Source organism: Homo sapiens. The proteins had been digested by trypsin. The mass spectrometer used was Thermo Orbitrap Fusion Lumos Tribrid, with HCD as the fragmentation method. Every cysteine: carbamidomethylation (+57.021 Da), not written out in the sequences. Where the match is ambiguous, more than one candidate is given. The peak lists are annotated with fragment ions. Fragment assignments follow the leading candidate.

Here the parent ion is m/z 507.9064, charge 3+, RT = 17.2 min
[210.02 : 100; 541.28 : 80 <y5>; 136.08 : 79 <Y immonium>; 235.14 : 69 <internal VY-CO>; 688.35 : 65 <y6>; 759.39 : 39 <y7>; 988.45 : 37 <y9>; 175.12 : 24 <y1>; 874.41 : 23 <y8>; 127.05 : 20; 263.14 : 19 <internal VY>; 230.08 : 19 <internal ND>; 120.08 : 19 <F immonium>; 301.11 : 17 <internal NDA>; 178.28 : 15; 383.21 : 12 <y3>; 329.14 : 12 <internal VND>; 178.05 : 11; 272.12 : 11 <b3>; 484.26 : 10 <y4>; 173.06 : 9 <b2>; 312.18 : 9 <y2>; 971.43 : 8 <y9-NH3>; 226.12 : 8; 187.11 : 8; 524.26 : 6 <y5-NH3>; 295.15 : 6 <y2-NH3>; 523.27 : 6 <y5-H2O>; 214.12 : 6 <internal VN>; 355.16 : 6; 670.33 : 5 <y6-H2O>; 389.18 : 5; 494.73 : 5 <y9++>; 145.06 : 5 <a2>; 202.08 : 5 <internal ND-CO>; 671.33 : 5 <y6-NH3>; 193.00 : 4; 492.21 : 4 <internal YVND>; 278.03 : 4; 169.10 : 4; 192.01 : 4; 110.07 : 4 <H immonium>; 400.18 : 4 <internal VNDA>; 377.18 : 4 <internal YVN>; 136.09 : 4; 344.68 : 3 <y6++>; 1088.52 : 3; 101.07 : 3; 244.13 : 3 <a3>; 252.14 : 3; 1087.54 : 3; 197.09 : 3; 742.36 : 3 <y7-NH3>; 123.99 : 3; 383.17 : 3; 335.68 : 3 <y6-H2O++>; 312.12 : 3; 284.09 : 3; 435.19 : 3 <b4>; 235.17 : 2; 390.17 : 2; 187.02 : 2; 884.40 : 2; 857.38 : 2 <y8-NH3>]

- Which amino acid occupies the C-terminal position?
  Arginine (R).

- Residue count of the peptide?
  The peptide has 14 residues.

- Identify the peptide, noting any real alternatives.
  * GDVYVNDAFGTAHR [99%]

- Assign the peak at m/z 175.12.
  Ion: y1. m/z: 175.12. Corresponds to the last residue (R), charge 1+.

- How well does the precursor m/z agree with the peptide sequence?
  With a calculated m/z of 507.9075, the error comes to -2.3 ppm.

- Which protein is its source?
  Phosphoglycerate kinase 1 (PGK1, P00558), residues 158 to 171 (not unique: other genes encoding it, 1).

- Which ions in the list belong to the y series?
  y1, y2, y3, y4, y5, y6, y7, y8 and y9.